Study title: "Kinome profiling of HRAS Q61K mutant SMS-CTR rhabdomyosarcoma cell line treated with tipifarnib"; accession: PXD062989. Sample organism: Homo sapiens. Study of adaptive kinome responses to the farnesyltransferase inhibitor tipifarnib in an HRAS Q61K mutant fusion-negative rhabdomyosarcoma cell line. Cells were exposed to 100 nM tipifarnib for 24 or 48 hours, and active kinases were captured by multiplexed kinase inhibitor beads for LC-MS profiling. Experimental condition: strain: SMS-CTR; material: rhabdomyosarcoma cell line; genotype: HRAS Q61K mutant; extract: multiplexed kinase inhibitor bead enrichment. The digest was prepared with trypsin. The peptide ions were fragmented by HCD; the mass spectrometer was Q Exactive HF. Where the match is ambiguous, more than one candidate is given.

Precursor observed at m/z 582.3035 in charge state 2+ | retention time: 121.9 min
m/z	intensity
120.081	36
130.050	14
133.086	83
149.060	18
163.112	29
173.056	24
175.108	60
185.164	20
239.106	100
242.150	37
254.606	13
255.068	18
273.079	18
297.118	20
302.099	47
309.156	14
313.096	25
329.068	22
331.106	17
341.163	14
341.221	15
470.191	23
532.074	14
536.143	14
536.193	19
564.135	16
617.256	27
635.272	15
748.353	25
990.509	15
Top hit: DGEFSVLQLVG
P(correct): 99%
Could also be: none close
Mods: none; Formula: C52H82N12O18; Cleavages seen: 6 of 10; Measured neutral mass: 1162.592 Da; Order taken from the database: D1-G2, F4-S5, Q8-L9, V10-G11
Explained peaks: 120.08 -> immonium F | 173.06 -> b2 | 175.11 -> y2 | 302.10 -> b3 | 341.22 -> int. VLQ | 536.19 -> b5 | 617.26 -> b6-H2O | 635.27 -> b6 | 748.35 -> b7